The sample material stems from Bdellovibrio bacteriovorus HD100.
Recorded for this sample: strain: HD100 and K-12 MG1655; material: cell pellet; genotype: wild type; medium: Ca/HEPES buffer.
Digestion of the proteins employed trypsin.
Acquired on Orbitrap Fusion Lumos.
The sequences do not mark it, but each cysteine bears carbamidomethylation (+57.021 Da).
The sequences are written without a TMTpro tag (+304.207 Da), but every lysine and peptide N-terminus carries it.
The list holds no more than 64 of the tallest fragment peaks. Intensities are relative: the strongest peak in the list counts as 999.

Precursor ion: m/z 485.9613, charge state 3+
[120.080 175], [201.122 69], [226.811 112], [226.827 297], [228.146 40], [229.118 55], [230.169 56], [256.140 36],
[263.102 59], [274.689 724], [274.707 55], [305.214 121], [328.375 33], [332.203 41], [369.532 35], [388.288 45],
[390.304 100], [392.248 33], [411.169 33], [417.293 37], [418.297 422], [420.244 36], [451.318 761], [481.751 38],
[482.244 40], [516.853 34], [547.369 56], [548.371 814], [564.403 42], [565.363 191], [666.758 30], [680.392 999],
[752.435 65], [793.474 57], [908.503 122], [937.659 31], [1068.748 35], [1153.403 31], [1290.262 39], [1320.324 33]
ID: IFDLDPK
Confidence: very high, 99%
Modified residues: only the fixed ones; Monoisotopic mass: 1454.8630 Da; Matched intensity: 78%; Cleavages seen: 6 of 6; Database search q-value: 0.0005; Species: Bdellovibrio bacteriovorus; Residues whose order the peaks leave open: none
Peak identities:
b3: 680.392
y2: 548.371
y1: 451.318
y2++: 274.689
b1: 418.297
b2: 565.363
Imm-F: 120.080
b5: 908.503
cleaved tag: 305.214
a1: 390.304
int. DL-CO: 201.122
int. FD: 263.102
b4: 793.474
int. DL: 229.118
y3++: 332.203